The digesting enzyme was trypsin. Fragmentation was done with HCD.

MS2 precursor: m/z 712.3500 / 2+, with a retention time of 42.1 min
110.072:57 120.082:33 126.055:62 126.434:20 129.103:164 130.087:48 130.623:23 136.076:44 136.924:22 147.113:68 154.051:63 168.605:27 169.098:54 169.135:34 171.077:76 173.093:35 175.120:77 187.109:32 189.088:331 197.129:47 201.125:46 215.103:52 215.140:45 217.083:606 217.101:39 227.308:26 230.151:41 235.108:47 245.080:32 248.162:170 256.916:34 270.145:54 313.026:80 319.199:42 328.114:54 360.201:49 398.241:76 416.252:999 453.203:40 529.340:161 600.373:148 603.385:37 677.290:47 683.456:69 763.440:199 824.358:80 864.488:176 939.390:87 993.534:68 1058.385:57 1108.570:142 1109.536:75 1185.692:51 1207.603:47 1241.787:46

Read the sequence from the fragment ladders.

The neutral mass is 1422.685 Da for the 2+ precursor at m/z 712.3500.

The y ions, taken from the C-terminus, build up from water plus a proton (19.018):
y1 147.113: +128.095 = K
y2 248.162: +101.049 = T
y3 319.199: +71.037 = A
y4 416.252: +97.053 = P
y5 529.340: +113.088 = L/I
y6 600.373: +71.033 = A
y7 763.440: +163.067 = Y
y8 864.488: +101.048 = T
y9 993.534: +129.046 = E
y10 1108.570: +115.036 = D
Whole peptide (MH+) minus the last y ion: 315.12 = tentatively E + W, order unknown

These steps get as far as {315.12}DETYALPATK, leaving the gaps open. L = Leu or Ile.

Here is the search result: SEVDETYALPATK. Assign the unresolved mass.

Gap 315.12 -> SEV (315.143)
Peptide mass: 1422.688 Da (calculated).

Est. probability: 90%
Marked peaks: 147.113 is y1 | 248.162 is y2 | 319.199 is y3 | 416.252 is y4 | 529.340 is y5 | 600.373 is y6 | 763.440 is y7 | 864.488 is y8 | 993.534 is y9 | 1108.570 is y10 | 217.083 is b2 | 129.103 is y1-H2O | 130.087 is y1-NH3 | 230.151 is y2-H2O | 398.241 is y4-H2O | 189.088 is a2 | 169.098 is internal-PA | 173.093 is internal-AT | 187.109 is internal-VD-CO | 215.103 is internal-VD | 235.108 is internal-YA | 245.080 is internal-DE | 270.145 is internal-PAT | 136.076 is imm. Y